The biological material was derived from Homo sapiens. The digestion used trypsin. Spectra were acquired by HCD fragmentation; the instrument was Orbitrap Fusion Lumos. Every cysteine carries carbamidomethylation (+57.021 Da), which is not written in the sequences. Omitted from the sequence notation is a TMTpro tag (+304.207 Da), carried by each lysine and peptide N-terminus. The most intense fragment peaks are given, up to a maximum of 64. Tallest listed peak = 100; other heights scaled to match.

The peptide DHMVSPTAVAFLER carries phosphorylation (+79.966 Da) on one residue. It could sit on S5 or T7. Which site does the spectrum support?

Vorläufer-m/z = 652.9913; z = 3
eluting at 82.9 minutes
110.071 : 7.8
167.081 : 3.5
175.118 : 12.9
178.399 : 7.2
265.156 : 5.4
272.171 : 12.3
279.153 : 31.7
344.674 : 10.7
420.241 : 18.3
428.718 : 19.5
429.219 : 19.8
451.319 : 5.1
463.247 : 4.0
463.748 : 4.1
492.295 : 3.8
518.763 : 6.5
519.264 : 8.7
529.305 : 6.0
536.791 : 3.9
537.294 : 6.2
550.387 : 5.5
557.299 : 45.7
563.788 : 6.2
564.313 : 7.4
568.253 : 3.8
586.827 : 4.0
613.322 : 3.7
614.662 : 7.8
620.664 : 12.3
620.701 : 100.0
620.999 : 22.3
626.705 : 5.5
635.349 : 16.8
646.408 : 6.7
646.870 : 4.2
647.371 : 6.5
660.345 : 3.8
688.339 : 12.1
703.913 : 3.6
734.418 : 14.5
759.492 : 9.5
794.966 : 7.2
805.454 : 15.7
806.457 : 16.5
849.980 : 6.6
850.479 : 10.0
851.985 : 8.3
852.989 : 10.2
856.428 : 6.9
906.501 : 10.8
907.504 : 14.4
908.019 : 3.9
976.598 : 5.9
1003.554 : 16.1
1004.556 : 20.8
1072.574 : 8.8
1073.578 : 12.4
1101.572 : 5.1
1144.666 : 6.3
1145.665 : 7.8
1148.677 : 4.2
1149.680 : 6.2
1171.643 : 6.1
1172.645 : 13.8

Placement on S5 fits y8 at 906.501 and y9 at 1003.554; placement on T7 does not. The position is S5, as in DHMVS(+79.97)PTAVAFLER.

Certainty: near certain, 99%
Explained peaks: b2 = 557.299, b2(2+) = 279.153, b5-H3PO4(2+) iso1 = 429.219, b5-H3PO4(2+) = 428.718, b1 = 420.241, y5 = 635.349, y9 = 1003.554, y7 = 805.454, y6 = 734.418, y1 = 175.118, b3 = 688.339, y8 = 906.501, b3(2+) = 344.674, y10-H3PO4 = 1072.574, imm(H) = 110.071, y4 = 564.313, b5-H3PO4 = 856.428, y11-H3PO4 = 1171.643, a2 = 529.305, y10-H3PO4(2+) = 536.791, a3 = 660.345